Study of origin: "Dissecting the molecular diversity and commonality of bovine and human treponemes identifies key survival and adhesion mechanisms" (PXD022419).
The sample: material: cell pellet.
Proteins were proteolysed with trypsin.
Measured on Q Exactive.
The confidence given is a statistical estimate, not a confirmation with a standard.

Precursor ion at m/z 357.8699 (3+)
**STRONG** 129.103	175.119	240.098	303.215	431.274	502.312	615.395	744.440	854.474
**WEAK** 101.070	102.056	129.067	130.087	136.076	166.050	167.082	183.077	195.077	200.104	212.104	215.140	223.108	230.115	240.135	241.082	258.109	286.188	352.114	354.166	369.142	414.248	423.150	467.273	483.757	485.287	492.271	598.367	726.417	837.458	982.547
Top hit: AQQELAQKR
Confidence in the match: high, 99%
Elemental formula: C44H78N16O15
Explained intensity: 62%
Cleavages seen: 7 of 8
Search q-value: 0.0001
Ions assigned: 101.070 = Imm-Q, 102.056 = Imm-E, 175.119 = y1, 183.077 = b2-NH3, 200.104 = b2, 230.115 = QE-CO internal, 240.098 = QE-H2O internal, 258.109 = QE internal, 286.188 = y2-NH3, 303.215 = y2, 414.248 = y3-NH3, 431.274 = y3, 485.287 = y4-NH3, 492.271 = y8-NH3 2+, 502.312 = y4, 598.367 = y5-NH3, 615.395 = y5, 744.440 = y6, 982.547 = y8-H2O